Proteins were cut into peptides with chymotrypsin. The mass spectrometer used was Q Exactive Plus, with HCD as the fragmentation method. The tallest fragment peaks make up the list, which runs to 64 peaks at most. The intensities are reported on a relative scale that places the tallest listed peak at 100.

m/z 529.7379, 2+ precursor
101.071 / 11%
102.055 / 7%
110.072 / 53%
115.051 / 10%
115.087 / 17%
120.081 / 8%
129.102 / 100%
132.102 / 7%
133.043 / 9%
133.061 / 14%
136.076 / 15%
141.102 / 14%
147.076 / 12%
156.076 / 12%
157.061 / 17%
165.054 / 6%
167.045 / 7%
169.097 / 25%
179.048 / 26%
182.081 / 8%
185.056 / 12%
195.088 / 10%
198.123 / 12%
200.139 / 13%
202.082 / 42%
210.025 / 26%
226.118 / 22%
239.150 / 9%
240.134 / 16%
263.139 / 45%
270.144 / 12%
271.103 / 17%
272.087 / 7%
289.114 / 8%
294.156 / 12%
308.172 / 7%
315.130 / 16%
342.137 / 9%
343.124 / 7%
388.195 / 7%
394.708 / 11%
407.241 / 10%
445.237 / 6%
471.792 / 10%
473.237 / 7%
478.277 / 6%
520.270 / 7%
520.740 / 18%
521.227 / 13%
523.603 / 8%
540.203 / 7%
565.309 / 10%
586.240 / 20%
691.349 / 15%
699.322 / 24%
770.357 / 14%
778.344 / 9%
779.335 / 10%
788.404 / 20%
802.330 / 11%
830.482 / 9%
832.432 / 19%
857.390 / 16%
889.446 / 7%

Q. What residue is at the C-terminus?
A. C, that is, cysteine.

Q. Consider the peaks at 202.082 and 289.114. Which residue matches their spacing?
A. The residue matching the gap of 87.032 is serine (S), residue mass 87.032.

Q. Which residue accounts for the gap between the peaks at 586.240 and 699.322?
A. The gap amounts to 113.082; the matching residue is leucine or isoleucine (L/I) at residue mass 113.084.

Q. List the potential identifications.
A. SNSALGHVNC(+57.02), probability 99%

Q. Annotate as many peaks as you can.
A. Imm-H 110.07, Imm-C(cam) 133.04, y(1)+ 179.05, b(2)-NH3+ 185.06, b(2)+ 202.08, b(3)-H2O+ 271.10, b(3)-NH3+ 272.09, b(3)+ 289.11, int GHV 294.16, int LGH 308.17, b(4)-H2O+ 342.14, b(4)-NH3+ 343.12, int LGHV 407.24, a(5)+ 445.24, b(5)+ 473.24, precursor-NH3++ 521.23, y(5)+ 586.24, y(6)+ 699.32, y(7)+ 770.36, y(8)+ 857.39

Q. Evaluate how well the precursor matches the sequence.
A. Theory gives m/z 529.7378; the error is then +0.1 ppm.